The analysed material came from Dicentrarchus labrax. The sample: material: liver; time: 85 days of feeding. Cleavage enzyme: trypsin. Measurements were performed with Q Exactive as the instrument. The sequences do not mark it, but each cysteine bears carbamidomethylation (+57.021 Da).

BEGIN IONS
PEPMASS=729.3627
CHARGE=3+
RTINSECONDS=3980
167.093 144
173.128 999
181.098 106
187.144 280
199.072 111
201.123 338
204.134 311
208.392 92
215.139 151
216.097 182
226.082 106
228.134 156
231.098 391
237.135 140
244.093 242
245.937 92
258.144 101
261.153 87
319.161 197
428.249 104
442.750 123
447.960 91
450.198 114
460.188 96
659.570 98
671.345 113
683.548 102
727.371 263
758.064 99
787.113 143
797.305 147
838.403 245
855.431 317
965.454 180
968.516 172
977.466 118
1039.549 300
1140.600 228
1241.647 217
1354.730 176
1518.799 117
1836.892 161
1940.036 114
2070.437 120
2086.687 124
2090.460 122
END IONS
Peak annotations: 727.371 y(6), 855.431 y(7) +Q, 968.516 y(8) +I, 1039.549 y(9) +A, 1140.600 y(10) +T, 1241.647 y(11) +T, 1354.730 y(12) +L, 215.139 b(2) +LT, 838.403 y(7)-NH3, 977.466 y(17)-H2O²⁺, 187.144 a(2)
Best match: LTNENMELTTAIQSEQHVK [0.90]
Modified residues: none
Precursor error: -1.0 ppm
Backbone bonds with an ion: 8 of 18
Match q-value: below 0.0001
Observed mass: 2185.066 Da
Residues the ladder does not order: L1-T2, N3-E7, S14-K19